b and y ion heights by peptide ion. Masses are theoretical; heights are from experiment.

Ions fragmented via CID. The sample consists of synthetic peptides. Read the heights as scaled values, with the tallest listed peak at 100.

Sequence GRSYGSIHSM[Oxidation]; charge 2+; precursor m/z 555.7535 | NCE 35
(166.053,2) <y(1)>
(214.130,3) <b(2)>
(253.085,25) <y(2)>
(301.162,1) <b(3)>
(390.144,24) <y(3)>
(429.714,67) <b(8) 2+>
(449.192,5) <y(8) 2+>
(464.225,14) <b(4)>
(473.230,92) <b(9) 2+>
(503.228,8) <y(4)>
(521.247,5) <b(5)>
(527.243,100) <y(9) 2+>
(590.260,4) <y(5)>
(608.279,8) <b(6)>
(647.282,5) <y(6)>
(721.363,65) <b(7)>
(810.345,2) <y(7)>
(858.422,66) <b(8)>
(897.377,10) <y(8)>
(945.454,5) <b(9)>

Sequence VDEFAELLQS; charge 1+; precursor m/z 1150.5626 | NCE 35
(589.319,1) <y(5)>
(660.356,3) <y(6)>
(691.293,8) <b(6)>
(804.377,38) <b(7)>
(917.461,100) <b(8)>
(936.467,1) <y(8)>
(1045.520,78) <b(9)>

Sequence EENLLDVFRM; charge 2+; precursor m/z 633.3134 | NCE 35
(259.092,4) <b(2)>
(306.159,17) <y(2)>
(373.135,5) <b(3)>
(453.228,59) <y(3)>
(486.219,18) <b(4)>
(504.271,4) <y(8) 2+>
(552.296,31) <y(4)>
(558.788,44) <b(9) 2+>
(568.792,5) <y(9) 2+>
(599.304,19) <b(5)>
(667.323,100) <y(5)>
(714.330,6) <b(6)>
(780.407,69) <y(6)>
(813.399,8) <b(7)>
(893.491,8) <y(7)>
(960.467,3) <b(8)>
(1007.534,10) <y(8)>
(1116.568,3) <b(9)>

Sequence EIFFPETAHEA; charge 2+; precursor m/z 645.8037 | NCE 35
(243.134,5) <b(2)>
(356.156,2) <y(3)>
(377.672,3) <y(7) 2+>
(390.202,8) <b(3)>
(427.194,2) <y(4)>
(451.206,5) <y(8) 2+>
(524.740,5) <y(9) 2+>
(528.241,5) <y(5)>
(537.271,11) <b(4)>
(601.280,3) <b(10) 2+>
(657.284,2) <y(6)>
(754.337,100) <y(7)>
(901.405,14) <y(8)>
(935.451,1) <b(8)>
(1048.473,15) <y(9)>

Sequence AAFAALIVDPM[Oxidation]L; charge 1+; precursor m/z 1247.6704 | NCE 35
(361.187,1) <b(4)>
(376.190,6) <y(3)>
(432.224,9) <b(5)>
(491.217,4) <y(4)>
(545.308,54) <b(6)>
(590.285,3) <y(5)>
(658.392,100) <b(7)>
(703.370,9) <y(6)>
(757.461,90) <b(8)>
(816.454,7) <y(7)>
(872.488,88) <b(9)>
(887.491,5) <y(8)>
(958.528,6) <y(9)>
(969.540,5) <b(10)>
(1105.596,4) <y(10)>
(1116.576,15) <b(11)>

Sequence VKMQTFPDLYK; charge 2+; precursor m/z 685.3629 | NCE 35
(228.171,12) <b(2)>
(310.176,8) <y(2)>
(359.211,11) <b(3)>
(416.723,1) <b(7) 2+>
(423.260,21) <y(3)>
(442.232,1) <y(7) 2+>
(487.270,2) <b(4)>
(530.778,2) <b(9) 2+>
(538.287,2) <y(4)>
(571.781,8) <y(9) 2+>
(588.317,7) <b(5)>
(635.340,61) <y(5)>
(735.386,15) <b(6)>
(782.408,30) <y(6)>
(832.439,2) <b(7)>
(883.456,37) <y(7)>
(947.466,26) <b(8)>
(1011.515,27) <y(8)>
(1060.550,10) <b(9)>
(1142.555,100) <y(9)>
(1223.613,11) <b(10)>